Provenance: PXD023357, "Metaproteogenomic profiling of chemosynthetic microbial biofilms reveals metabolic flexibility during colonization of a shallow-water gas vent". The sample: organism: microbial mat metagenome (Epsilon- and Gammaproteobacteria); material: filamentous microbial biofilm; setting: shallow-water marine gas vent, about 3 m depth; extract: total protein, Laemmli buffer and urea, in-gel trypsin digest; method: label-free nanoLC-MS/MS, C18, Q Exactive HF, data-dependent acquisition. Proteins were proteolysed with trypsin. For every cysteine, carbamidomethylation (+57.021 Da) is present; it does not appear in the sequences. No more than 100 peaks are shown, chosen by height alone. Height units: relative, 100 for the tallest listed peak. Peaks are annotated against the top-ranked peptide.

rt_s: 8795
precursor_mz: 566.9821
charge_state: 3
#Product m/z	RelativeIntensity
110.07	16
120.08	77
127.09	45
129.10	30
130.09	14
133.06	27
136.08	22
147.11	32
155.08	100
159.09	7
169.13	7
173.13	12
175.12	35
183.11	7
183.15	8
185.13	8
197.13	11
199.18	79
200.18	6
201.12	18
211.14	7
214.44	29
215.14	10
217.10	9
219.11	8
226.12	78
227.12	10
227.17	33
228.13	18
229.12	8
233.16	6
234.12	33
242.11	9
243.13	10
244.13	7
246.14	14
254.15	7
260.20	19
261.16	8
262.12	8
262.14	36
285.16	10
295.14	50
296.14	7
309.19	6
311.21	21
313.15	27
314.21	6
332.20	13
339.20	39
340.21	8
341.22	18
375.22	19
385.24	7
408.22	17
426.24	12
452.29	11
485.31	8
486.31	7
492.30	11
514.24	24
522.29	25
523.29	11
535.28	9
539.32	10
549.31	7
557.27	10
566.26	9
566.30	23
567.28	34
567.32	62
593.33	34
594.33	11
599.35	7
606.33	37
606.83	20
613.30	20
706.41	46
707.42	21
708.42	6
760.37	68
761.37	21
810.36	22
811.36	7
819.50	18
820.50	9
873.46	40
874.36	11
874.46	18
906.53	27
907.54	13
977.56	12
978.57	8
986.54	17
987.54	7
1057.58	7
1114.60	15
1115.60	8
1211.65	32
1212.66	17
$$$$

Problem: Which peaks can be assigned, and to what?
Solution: 175.12 is y1, 514.24 is y4, 613.30 is y5, 760.37 is y6, 873.46 is y7, 986.54 is y8, 1057.58 is y9, 1114.60 is y10, 1211.65 is y11, 606.33 is y11^2+, 227.17 is b2, 341.22 is b3, 199.18 is a2, 226.12 is internal PGA, 339.20 is internal PGAL, 452.29 is internal PGALI, 599.35 is internal PGALIF, 110.07 is Imm-H, 120.08 is Imm-F, 200.18 is a2 isotope, 227.12 is internal PGA isotope, 340.21 is internal PGAL isotope, 606.83 is y11^2+ isotope, 761.37 is y6 isotope, 874.46 is y7 isotope, 987.54 is y8 isotope, 1115.60 is y10 isotope, 1212.66 is y11 isotope

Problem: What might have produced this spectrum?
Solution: LLNFPGALIFVSHDR (very strong, 99%)

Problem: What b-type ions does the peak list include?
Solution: b2 and b3.

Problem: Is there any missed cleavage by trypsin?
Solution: No missed sites.

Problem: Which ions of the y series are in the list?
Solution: y1, y4, y5, y6, y7, y8, y9, y10 and y11.